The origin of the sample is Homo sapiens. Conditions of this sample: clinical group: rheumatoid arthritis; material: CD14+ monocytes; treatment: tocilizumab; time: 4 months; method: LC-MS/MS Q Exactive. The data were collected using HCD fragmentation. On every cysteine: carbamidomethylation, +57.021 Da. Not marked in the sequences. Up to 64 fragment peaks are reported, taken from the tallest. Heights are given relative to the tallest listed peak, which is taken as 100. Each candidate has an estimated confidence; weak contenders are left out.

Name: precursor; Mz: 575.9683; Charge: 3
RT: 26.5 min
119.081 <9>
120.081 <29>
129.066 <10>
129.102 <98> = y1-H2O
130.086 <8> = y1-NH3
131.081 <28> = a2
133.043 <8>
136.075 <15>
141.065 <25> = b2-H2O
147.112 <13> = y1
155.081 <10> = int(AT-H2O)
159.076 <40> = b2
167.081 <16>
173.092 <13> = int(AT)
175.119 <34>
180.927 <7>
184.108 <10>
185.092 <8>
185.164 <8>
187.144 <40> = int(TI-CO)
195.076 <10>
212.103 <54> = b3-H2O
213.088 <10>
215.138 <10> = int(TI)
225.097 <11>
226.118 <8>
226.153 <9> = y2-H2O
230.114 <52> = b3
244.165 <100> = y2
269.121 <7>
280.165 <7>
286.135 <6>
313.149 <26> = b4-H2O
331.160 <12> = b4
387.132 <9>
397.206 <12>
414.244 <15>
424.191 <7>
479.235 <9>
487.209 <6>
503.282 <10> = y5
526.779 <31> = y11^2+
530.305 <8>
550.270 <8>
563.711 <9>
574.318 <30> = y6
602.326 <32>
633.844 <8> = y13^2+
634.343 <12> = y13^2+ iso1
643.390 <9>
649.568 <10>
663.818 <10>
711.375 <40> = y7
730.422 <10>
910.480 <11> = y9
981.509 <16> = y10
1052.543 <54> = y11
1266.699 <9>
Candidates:
#1 ASATQTIAAAQHAASTPK at M+1 | fairly high
Theoretical neutral mass: 1723.8853 Da | Bonds covered: 12 of 17 | From protein: Talin-1 (TLN1, Q9Y490) | Protein positions: 926-943 | Protein's organism: Homo sapiens | Measured neutral mass: 1724.883 Da (M+1 peak)